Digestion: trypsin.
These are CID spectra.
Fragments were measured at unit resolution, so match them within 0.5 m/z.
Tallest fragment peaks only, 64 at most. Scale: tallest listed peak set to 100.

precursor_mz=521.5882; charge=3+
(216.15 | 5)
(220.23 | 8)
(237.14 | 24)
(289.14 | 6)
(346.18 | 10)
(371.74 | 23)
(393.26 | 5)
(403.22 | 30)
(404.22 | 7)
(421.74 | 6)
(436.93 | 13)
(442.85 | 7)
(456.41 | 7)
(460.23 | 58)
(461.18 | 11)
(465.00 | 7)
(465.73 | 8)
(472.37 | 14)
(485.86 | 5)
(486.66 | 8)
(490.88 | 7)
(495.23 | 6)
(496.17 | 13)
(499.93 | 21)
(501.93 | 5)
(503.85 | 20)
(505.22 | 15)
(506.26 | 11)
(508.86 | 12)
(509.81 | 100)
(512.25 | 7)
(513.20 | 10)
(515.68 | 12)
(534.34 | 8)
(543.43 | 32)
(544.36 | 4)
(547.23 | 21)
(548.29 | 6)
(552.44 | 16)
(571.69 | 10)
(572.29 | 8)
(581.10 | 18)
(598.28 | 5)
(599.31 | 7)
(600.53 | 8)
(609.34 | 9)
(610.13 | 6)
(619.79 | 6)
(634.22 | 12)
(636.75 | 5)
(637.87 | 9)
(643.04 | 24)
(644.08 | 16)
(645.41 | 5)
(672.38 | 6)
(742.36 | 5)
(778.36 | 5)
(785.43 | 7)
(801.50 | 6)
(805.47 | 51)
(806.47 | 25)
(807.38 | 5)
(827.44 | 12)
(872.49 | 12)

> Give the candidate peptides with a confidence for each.
* RSLLEGEGSSSGGGGGR - high, 99%

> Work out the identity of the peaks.
216.15 (a2); 289.14 (y3); 346.18 (y4); 403.22 (y5); 404.22 (y5 isotope); 421.74 (b8++); 460.23 (y6); 461.18 (y6 isotope); 465.73 (b9++); 499.93 (b10-H2O++); 508.86 (b10++); 515.68 (prec-H2O+++); 543.43 (b11-H2O++); 547.23 (y7 or y13++); 552.44 (b11++); 581.10 (b12++); 599.31 (b5); 609.34 (b13++); 634.22 (y8); 637.87 (b14++); 778.36 (y10); 785.43 (b7)

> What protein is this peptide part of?
Keratin, type I cytoskeletal 10 (Krt10, P02535), residues 448 to 464.

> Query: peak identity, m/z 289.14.
Peak m/z 289.14 -> y3: the last 3 residues (GGR), charge 1+.

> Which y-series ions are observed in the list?
y3, y4, y5, y6, y8 and y10.

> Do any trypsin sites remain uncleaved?
The peptide has 1, after R1.